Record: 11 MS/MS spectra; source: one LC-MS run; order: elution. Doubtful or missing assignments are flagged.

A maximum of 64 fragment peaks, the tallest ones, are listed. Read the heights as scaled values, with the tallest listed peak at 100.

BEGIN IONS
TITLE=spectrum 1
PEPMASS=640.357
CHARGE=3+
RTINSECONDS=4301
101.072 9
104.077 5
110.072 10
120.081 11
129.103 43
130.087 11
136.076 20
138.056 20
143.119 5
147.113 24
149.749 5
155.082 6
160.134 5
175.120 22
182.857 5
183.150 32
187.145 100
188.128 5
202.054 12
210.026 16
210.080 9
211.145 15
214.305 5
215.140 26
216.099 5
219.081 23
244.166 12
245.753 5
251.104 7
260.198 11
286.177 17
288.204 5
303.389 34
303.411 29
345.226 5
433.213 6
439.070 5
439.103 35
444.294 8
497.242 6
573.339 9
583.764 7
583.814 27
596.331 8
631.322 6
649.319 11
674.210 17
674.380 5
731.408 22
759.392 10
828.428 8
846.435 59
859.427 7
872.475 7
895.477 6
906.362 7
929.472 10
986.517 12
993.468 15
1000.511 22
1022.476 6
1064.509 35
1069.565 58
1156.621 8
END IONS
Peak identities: imm(Q) = 101.072, imm(H) = 110.072, imm(Y) = 136.076, y1 = 175.120, y2 = 288.204, y3 = 345.226, y5 = 596.331, y6 = 759.392, y7 = 872.475, y16^2 = 895.477, y8 = 986.517, y10 = 1156.621
Putative peptide: KPIGQHTGINIYNHGLR via the M+1 peak
Confidence in the match: 0.90
Alternative assignments: n/a
Elemental formula: C85H136N28O23

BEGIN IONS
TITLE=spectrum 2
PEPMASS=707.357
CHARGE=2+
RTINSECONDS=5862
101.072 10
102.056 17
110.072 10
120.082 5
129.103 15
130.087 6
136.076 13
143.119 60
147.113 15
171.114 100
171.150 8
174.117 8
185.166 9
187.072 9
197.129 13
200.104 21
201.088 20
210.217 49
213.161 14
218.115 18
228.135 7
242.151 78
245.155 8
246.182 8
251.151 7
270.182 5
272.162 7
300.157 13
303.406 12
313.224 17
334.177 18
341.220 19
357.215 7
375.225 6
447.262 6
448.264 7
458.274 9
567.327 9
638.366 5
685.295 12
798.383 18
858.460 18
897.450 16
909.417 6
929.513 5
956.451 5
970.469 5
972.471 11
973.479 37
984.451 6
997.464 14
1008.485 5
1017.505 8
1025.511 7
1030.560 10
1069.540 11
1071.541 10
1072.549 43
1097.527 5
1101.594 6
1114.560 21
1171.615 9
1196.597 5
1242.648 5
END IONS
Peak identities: imm(Q) = 101.072, imm(E) = 102.056, imm(H) = 110.072, imm(Y) = 136.076, a2 = 143.119, b2 = 171.114, y2-H2O = 200.104, y2-NH3 = 201.088, y2 = 218.115, a3 = 272.162, b3 = 300.157, internal LVQ = 341.220, y5 = 567.327, y6 = 638.366, internal PSEYAH = 685.295, a9 = 956.451, b9 = 984.451, y9 = 1017.505, a10 = 1069.540, b10 = 1097.527, y10 = 1114.560, b11 = 1196.597
Putative peptide: LGEPSEYAHLVQA
Confidence in the match: 0.99
Alternative assignments: n/a
Elemental formula: C63H96N16O21

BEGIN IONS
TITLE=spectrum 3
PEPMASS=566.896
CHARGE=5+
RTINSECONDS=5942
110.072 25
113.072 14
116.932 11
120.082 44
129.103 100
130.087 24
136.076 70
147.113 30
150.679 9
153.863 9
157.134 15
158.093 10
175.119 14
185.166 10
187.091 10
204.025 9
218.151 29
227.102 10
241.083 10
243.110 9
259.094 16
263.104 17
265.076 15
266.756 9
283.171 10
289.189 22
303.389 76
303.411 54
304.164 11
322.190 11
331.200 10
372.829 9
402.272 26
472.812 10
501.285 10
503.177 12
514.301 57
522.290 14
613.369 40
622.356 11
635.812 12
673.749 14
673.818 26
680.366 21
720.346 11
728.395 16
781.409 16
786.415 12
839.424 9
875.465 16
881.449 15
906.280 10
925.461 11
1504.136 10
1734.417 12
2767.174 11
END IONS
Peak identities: imm(H) = 110.072, y1-H2O = 129.103, y1-NH3 = 130.087, imm(Y) = 136.076, y1 = 147.113, y2 = 218.151, y5^2 = 283.171, y3 = 289.189, y4 = 402.272, b6 = 613.369, y6 = 680.366, y7 = 781.409, y15^2 = 786.415
Putative peptide: SGLKNLKPEEC(cam)LHIGDGPTTDYLAAK via the M+3 peak
Confidence in the match: 0.85
Alternative assignments: n/a
Elemental formula: C123H199N33O41S

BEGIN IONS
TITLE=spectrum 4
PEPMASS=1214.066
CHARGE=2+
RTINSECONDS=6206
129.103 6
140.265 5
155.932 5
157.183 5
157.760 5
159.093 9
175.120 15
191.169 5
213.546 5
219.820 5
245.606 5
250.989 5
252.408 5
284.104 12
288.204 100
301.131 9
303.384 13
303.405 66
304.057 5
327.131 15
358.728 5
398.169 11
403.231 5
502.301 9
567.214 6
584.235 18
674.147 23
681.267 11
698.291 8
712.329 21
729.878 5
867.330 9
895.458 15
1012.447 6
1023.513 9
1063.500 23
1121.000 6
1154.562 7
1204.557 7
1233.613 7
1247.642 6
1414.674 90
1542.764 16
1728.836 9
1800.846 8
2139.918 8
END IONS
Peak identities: imm(W) = 159.093, y1 = 175.120, b2-NH3 = 284.104, y2 = 288.204, b2 = 301.131, internal NPD = 327.131, internal PDNA = 398.169, y3 = 403.231, y4 = 502.301, internal PDNAGE = 584.235, b6-NH3 = 681.267, b6 = 698.291, b8-NH3 = 867.330, y7 = 895.458, b9 = 1012.447, y8 = 1023.513, y18^2 = 1063.500, y9 = 1154.562, p-H2O^2 = 1204.557, y11 = 1414.674, y12 = 1542.764, y14 = 1728.836
Putative peptide: WNPDNAGEKPYMQTYEVDLR via the M+1 peak
Confidence in the match: 0.99
Alternative assignments: n/a
Elemental formula: C107H156N28O35S

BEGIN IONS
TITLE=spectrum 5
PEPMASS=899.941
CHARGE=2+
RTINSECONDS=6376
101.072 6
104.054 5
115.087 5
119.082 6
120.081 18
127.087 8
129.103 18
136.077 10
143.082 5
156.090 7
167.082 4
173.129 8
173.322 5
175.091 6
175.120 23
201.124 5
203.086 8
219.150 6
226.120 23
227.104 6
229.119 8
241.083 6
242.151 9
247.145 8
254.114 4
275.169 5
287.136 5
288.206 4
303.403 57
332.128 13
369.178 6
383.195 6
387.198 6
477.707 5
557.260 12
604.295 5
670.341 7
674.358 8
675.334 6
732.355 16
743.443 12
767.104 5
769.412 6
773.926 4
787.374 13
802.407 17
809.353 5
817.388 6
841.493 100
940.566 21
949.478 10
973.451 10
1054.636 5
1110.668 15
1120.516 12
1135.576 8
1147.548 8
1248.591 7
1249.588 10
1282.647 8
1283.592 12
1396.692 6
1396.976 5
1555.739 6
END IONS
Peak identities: imm(Q) = 101.072, imm(F) = 120.081, imm(Y) = 136.077, y1 = 175.120, b2-H2O = 226.120, b2-NH3 = 227.104, y3 = 387.198, y7 = 787.374, y8 = 973.451, y9 = 1120.516, b11 = 1283.592, y11 = 1396.692
Putative peptide: DKGTLYFWASNQPDR via the M+1 peak
Confidence in the match: 0.98
Alternative assignments: n/a
Elemental formula: C81H116N22O25

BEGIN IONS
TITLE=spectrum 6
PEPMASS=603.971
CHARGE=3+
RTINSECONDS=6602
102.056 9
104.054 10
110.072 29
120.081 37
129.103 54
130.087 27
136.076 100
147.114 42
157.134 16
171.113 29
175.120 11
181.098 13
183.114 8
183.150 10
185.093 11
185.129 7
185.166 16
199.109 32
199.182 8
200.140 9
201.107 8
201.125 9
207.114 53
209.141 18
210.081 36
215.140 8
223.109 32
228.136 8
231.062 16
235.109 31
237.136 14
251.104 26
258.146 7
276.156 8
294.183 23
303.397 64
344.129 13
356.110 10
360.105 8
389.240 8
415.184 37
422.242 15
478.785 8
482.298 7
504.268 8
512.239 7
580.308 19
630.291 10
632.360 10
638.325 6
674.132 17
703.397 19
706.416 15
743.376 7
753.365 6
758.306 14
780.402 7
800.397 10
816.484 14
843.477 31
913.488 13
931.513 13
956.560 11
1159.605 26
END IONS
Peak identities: imm(E) = 102.056, imm(M) = 104.054, y1-H2O = 129.103, y1-NH3 = 130.087, imm(Y) = 136.076, y1 = 147.114, a2 = 207.114, b2 = 235.109, y2-H2O = 258.146, y2 = 276.156, internal DPM = 344.129, y3 = 389.240, internal PTTD = 415.184, y4 = 504.268, internal PTTDP = 512.239, y10^2 = 580.308, y5 = 632.360, y6 = 703.397, y7 = 816.484, y8 = 931.513, y10 = 1159.605
Putative peptide: YAPTTDPMDIAKDIEK via the M+2 peak
Confidence in the match: 0.99
Alternative assignments: n/a
Elemental formula: C79H126N18O28S

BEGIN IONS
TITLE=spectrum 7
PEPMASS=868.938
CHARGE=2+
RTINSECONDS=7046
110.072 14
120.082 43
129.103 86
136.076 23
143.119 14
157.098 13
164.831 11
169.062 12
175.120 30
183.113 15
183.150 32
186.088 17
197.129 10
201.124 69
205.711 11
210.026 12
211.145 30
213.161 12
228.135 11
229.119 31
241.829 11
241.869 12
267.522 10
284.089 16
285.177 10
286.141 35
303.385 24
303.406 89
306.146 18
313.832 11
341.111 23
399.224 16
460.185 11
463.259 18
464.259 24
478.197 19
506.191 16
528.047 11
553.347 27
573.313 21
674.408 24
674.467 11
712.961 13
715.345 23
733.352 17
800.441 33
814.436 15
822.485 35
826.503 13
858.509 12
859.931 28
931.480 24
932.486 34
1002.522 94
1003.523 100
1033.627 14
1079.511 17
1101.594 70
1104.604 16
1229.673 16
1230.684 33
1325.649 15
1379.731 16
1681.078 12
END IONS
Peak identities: imm(F) = 120.082, b2-H2O = 169.062, y1 = 175.120, b3-H2O = 284.089, b4-H2O = 341.111, a5 = 478.197, b5 = 506.191, y5 = 573.313, b7-H2O = 715.345, b7 = 733.352, y7 = 800.441, y8 = 931.480, y8 M+1 = 932.486, y9 = 1002.522, y9 M+1 = 1003.523, y10 = 1101.594, y11 = 1229.673, y11 M+1 = 1230.684
Putative peptide: EGDGFKVAMNILNNGR via the M+2 peak
Confidence in the match: 0.90
Alternative assignments: n/a
Elemental formula: C73H119N23O24S

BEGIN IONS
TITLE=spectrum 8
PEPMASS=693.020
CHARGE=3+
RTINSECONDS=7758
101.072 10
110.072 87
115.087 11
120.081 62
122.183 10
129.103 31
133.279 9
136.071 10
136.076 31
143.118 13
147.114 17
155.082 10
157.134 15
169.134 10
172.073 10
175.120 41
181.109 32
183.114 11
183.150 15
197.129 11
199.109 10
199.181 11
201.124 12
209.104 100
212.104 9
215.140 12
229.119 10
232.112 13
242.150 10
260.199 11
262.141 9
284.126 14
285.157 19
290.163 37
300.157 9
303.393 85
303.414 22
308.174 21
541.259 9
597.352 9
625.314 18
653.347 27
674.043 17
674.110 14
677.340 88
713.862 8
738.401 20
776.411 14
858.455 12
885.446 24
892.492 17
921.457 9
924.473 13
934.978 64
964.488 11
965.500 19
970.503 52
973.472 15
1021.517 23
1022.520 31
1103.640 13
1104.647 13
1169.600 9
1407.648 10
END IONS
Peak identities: -
Putative peptide: unassigned

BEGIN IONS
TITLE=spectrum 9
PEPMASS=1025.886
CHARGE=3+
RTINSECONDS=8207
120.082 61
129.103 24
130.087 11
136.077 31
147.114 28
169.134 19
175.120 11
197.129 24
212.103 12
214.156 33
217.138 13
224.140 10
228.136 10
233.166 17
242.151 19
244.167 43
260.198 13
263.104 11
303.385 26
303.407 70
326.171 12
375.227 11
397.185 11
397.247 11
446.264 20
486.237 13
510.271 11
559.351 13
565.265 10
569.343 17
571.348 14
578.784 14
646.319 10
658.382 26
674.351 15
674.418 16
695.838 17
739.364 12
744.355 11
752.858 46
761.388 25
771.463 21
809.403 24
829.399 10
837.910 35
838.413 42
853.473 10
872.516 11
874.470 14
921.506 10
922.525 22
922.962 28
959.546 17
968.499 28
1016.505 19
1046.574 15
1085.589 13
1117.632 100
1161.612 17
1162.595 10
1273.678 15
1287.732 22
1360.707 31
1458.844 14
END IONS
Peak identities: imm(F) = 120.082, y1-H2O = 129.103, y1-NH3 = 130.087, imm(Y) = 136.077, y1 = 147.114, internal PV-CO = 169.134, internal PV = 197.129, internal NL = 228.136, y2 = 244.167, internal PVLS = 397.247, b5 = 569.343, b10^2 = 578.784, b12^2 = 695.838, b13^2 = 752.858, b14^2 = 809.403, b15-NH3^2 = 829.399, b15^2 = 837.910, b15^2 M+1 = 838.413, b7 = 853.473, y8 = 921.506, b17^2 = 922.962, b8 = 968.499, y10 = 1117.632, y12 = 1287.732
Putative peptide: RVALEFHDGMYANLGIGIPVLSSNYIPK via the M+1 peak
Confidence in the match: 0.99
Alternative assignments: n/a
Elemental formula: C141H220N36O39S

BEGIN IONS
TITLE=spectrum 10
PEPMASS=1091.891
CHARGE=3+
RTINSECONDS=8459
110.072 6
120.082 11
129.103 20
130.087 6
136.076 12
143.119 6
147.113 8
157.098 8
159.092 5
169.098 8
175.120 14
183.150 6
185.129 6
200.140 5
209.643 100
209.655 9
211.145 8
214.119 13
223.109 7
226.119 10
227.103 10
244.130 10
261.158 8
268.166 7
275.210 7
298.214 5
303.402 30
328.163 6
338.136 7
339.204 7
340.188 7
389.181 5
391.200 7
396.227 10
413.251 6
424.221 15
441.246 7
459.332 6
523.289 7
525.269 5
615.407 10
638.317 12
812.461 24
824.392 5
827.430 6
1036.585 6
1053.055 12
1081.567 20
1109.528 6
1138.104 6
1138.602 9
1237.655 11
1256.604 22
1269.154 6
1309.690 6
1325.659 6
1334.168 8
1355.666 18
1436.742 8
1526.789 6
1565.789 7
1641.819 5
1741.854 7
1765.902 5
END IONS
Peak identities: imm(F) = 120.082, a2 = 129.103, y1-NH3 = 130.087, imm(Y) = 136.076, y1 = 147.113, b2 = 157.098, b3-H2O = 226.119, b3 = 244.130, internal LGP = 268.166, y2 = 275.210, internal SYS = 338.136, internal PLE = 340.188, b4-H2O = 389.181, y4 = 459.332, y10 = 1036.585, y20^2 = 1053.055, y21^2 = 1081.567, y22^2 = 1138.104, y22^2 M+1 = 1138.602, y12 = 1237.655, y24^2 = 1269.154, y14 = 1436.742, y15 = 1565.789, y17 = 1765.902
Putative peptide: GVSYSIEDFLGPLETVEQANSGASYAQALKK via the M+1 peak
Confidence in the match: 0.90
Alternative assignments: n/a
Elemental formula: C145H226N36O50

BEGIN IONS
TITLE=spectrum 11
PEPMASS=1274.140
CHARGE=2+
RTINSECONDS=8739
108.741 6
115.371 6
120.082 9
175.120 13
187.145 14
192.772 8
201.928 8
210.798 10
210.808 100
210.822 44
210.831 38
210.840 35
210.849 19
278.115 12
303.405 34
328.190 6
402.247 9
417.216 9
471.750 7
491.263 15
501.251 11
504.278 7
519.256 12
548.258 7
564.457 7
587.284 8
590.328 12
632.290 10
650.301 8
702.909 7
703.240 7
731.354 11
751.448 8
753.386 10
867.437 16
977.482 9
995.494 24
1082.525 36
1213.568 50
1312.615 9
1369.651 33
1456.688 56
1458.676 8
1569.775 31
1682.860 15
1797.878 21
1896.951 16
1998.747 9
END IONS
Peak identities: y1 = 175.120, b3 = 278.115, internal VDI = 328.190, y3 = 402.247, a6 = 491.263, b6-H2O = 501.251, b6 = 519.256, y5 = 590.328, b7-H2O = 632.290, b7 = 650.301, b8-H2O = 731.354, y6 = 753.386, y7 = 867.437, b10 = 977.482, y9 = 995.494, y10 = 1082.525, y11 = 1213.568, y13 = 1369.651, y14 = 1456.688, y15 = 1569.775, y16 = 1682.860, y17 = 1797.878, y18 = 1896.951
Putative peptide: GYGLGAMVDILSGVMSGANYSTQVR via the M+1 peak
Confidence in the match: 0.90
Alternative assignments: n/a
Elemental formula: C109H176N30O36S2

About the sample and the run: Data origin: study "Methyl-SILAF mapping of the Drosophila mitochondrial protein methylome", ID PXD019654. Species sampled: Drosophila melanogaster. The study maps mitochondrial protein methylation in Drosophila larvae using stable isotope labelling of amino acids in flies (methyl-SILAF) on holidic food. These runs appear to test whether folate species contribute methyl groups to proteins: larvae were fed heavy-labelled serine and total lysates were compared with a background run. Protein cleavage by trypsin. Ions fragmented via HCD.